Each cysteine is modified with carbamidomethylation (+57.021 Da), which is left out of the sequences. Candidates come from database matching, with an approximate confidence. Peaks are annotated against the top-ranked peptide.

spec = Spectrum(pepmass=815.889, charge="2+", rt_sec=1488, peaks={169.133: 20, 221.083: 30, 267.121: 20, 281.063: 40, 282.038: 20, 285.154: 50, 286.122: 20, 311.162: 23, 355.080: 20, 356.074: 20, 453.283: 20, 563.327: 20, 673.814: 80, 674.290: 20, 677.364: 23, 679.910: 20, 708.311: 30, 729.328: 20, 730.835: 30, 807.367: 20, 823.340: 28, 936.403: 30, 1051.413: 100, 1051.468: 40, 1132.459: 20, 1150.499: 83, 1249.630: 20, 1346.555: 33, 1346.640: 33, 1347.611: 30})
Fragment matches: 285.154 = b3; 673.814 = y12^2; 677.364 = b7-H2O; 730.835 = y13^2; 807.367 = precursor-NH3^2; 936.403 = y8; 1150.499 = y10; 1346.640 = y12
Candidate sequences: {"VANPVVDIDGDEMTR": 0.99}
Molecular formula: C67H111N19O26S
Matched intensity: 36%
Bonds covered: 4 of 14
Order not shown by the fragments: V1-A2, P4-V5, V6-D7, I8-R15

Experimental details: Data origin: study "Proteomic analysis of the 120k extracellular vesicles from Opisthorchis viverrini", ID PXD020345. Taxonomy: Opisthorchis viverrini. Sample conditions: material: 120k extracellular vesicles from adult worm excretory/secretory products; medium: RPMI 1640 with 1% glucose; extract: intravesicular cargo proteins (sonication release); fraction: gel slice 3. Digestion was done with trypsin. Source instrument: TripleTOF 6600.